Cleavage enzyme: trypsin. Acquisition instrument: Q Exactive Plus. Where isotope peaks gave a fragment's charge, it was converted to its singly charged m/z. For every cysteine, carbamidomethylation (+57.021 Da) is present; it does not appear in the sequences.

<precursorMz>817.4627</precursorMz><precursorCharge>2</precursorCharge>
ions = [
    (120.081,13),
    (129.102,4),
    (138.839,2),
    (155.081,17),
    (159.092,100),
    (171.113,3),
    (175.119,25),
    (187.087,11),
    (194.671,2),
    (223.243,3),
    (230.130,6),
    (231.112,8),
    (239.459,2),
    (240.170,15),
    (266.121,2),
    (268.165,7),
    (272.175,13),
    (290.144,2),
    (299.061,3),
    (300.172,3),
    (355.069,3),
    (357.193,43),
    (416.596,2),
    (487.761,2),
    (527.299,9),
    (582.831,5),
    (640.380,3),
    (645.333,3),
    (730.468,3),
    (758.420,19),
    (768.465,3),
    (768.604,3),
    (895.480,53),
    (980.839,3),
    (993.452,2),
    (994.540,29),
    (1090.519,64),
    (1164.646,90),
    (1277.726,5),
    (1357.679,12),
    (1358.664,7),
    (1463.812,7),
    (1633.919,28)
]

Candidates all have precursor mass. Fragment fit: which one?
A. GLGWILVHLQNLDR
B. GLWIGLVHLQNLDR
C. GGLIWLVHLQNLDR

Result: B, GLWIGLVHLQNLDR.

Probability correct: 0.99
Explained peaks: imm(W) = 159.092 | b(2) = 171.113 | y(1) = 175.119 | internal LW-CO = 272.175 | y(2) = 290.144 | internal LW = 300.172 | b(3) = 357.193 | b(5) = 527.299 | y(10)^2+ = 582.831 | b(6) = 640.380 | y(5) = 645.333 | y(6) = 758.420 | y(7) = 895.480 | y(8) = 994.540 | y(10) = 1164.646 | y(11) = 1277.726 | y(12) = 1463.812 | parent = 1633.919